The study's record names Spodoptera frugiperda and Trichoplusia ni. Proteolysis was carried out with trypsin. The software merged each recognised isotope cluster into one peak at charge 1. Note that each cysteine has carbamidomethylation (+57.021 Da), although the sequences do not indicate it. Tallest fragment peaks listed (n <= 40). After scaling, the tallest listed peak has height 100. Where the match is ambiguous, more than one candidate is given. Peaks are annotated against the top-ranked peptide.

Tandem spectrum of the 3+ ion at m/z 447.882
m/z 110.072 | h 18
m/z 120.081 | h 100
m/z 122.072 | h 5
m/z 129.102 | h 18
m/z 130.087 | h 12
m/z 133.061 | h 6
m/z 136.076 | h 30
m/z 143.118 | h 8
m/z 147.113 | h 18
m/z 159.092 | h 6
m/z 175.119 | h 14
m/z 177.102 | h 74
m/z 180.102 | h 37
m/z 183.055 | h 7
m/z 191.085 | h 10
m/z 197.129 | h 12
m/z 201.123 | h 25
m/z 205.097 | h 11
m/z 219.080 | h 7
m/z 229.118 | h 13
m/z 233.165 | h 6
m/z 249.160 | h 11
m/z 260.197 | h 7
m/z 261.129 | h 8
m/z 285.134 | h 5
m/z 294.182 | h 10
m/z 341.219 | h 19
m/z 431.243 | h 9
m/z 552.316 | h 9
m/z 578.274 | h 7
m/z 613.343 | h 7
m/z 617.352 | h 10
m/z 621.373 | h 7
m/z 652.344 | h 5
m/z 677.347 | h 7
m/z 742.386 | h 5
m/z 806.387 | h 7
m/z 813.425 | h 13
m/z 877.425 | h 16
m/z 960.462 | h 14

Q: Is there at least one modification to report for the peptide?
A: Yes, it is modified: oxidation on M4 and oxidation on M8.

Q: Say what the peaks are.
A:
* 147.113 = y1 +K
* 294.182 = y2 +F
* 431.243 = y3 +H
* 578.274 = y4 +M(ox)
* 677.347 = y5 +V
* 806.387 = y6 +E
* 877.425 = y7 +A
* 205.097 = b2 +GF
* 129.102 = y1-H2O
* 130.087 = y1-NH3
* 613.343 = y5-CH4SO
* 742.386 = y6-CH4SO
* 813.425 = y7-CH4SO
* 960.462 = y8-CH4SO
* 177.102 = a2
* 191.085 = internal M(ox)A-CO
* 201.123 = internal EV-CO
* 219.080 = internal M(ox)A
* 229.118 = internal EV
* 261.129 = internal IM(ox)
* 285.134 = internal HF
* 110.072 = Imm-H
* 120.081 = Imm-F

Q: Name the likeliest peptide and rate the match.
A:
* GFIM(ox)AEVM(ox)HFK, 0.99

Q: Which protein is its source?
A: Obg-like ATPase 1 (LOC118267259, A0A9R0E5I7, Spodoptera frugiperda), residues 339 to 349 (shared; other genes: 2).